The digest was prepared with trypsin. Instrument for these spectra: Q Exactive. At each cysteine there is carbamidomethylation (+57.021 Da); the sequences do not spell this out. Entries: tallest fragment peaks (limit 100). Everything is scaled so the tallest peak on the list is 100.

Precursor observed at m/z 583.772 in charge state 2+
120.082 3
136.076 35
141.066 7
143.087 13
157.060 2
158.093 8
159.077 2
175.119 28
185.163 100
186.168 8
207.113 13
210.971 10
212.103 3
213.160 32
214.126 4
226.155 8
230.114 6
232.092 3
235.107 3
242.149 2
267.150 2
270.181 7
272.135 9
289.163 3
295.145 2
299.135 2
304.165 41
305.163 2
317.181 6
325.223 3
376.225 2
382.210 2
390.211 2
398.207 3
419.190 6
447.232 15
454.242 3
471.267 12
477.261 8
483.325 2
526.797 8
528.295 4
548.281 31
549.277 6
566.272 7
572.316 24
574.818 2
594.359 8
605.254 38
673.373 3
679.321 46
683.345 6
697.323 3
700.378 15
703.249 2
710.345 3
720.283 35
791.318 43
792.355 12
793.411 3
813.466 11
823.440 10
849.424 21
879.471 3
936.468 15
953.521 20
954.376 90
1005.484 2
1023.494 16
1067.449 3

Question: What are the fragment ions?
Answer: y1 175.119; y2 304.165; y3 419.190; y5 605.254; y6 720.283; y7 791.318; y8 954.376; b2 213.160; b3 376.225; y1-NH3 158.093; y6-NH3 703.249; a2 185.163; YA-CO internal 207.113; YA internal 235.107; Y immonium 136.076; a2 iso1 186.168

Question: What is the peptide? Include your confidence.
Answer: VIYADGEDER 0.99

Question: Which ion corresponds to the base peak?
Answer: The annotation at m/z 185.163 is a2, which stands for the first 2 residues (VI), charge 1+, minus CO.

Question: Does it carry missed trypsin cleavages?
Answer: No missed sites.

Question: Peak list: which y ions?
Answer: y1, y2, y3, y5, y6, y7 and y8.

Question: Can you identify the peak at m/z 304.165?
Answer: m/z 304.165 = y2; the last 2 residues (ER), charge 1+.